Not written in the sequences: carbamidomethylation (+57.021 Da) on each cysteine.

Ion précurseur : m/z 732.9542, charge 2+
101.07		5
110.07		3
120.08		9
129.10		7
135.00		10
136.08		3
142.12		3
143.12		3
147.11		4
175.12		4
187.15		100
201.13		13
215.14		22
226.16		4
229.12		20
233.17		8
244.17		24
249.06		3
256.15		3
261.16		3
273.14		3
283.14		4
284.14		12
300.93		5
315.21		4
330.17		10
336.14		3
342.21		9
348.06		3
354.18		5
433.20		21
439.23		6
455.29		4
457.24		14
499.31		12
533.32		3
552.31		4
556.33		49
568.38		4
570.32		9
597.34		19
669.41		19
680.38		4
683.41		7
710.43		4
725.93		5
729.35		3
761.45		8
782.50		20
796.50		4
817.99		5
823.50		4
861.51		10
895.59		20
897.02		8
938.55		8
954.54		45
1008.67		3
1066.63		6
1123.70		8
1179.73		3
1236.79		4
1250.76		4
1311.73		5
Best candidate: EVIDIILLGPQVR (prob. 99%)
Mods: none
Chemical formula: C67H117N17O19
Theoretical neutral mass: 1463.8712 Da
Share of listed intensity explained: 36%
Source protein: Oligo-alpha-mannoside phosphotransferase system enzyme IIB (gmuB, A0A1D2KES4)
Species: Brochothrix thermosphacta
Explained peaks: 556.33 is y5, 895.59 is y8, 782.50 is y7, 229.12 is b2, 669.41 is y6, 457.24 is b4, 201.13 is a2, 499.31 is y4, 570.32 is b5, 342.21 is b3, 1123.70 is y10, 683.41 is b6, 439.23 is b4-18, 101.07 is imm Q, 455.29 is internal-IDII, 552.31 is b5-18, 175.12 is y1, 796.50 is b7, 283.14 is internal-GPQ, 1236.79 is y11, 1008.67 is y9

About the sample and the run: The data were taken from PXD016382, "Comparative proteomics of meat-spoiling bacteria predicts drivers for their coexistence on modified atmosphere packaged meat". Recorded for this sample: material: bacterial cells; medium: meat simulation medium; time: exponential growth phase. Digested with trypsin. MS/MS on Q Exactive HF-X, fragmentation by HCD.